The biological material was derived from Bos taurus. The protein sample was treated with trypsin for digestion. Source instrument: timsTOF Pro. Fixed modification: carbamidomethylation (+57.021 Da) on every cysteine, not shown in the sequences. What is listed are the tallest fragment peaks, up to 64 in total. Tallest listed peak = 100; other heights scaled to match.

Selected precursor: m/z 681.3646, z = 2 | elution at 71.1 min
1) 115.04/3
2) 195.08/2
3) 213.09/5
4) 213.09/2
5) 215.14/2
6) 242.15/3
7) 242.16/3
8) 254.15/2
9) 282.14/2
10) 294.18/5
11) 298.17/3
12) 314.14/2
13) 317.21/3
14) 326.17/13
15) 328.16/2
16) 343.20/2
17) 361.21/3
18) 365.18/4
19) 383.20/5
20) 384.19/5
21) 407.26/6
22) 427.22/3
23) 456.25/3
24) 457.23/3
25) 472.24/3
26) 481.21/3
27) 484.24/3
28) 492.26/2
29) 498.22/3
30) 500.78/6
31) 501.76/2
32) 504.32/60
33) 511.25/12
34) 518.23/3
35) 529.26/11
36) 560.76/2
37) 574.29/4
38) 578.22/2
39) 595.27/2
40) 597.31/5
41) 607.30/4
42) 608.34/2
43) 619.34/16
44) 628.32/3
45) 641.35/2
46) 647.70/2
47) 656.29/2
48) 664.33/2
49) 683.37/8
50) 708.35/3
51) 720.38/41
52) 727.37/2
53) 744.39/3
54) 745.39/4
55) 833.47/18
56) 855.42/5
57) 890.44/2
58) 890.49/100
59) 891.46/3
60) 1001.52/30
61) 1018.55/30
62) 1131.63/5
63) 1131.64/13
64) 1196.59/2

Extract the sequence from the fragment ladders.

In neutral form, the 2+ precursor at m/z 681.3646 has a mass of 1360.715 Da.

y series (read from the C-terminus; start 19.018, water plus a proton):
y2 294.18: +275.16 = a mass that would fit F + K
y3 407.26: +113.08 = L/I
y4 504.32: +97.06 = P
y5 619.34: +115.02 = D
y6 720.38: +101.04 = T
y7 833.47: +113.09 = L/I
y8 890.49: +57.02 = G
y9 1018.55: +128.06 = Q
y10 1131.64: +113.09 = L/I
Gap from the last y ion to MH+: 230.08 = a mass that would fit E + T

Take a proton (1.007) as the start and read the b series from the N-terminus:
b ion 472.24: +471.23 = an unassigned stretch
b ion 529.26: +57.02 = G

These steps get as far as <230.08>LQGLTDPL<275.16>, leaving the gaps open. Mass does not tell L from I, so L stands for either.

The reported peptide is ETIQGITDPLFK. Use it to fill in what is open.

Gap 230.08 -> ET (230.090)
Gap 275.16 -> FK (275.163)
Calculated mass 1360.724 Da; observed 1360.715 Da.

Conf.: 99%
Fragment annotation: 213.09 b2-H2O+; 215.14 int(TI); 242.15 int(IQ); 294.18 y2+; 326.17 b3-H2O+; 343.20 int(TIQ); 407.26 y3+; 427.22 int(ITDP); 472.24 b4+; 500.78 y9-H2O++; 504.32 y4+; 511.25 b5-H2O+; 529.26 b5+; 608.34 y11-NH3++; 619.34 y5+; 720.38 y6+; 833.47 y7+; 890.49 y8+; 1001.52 y9-NH3+; 1018.55 y9+; 1131.64 y10+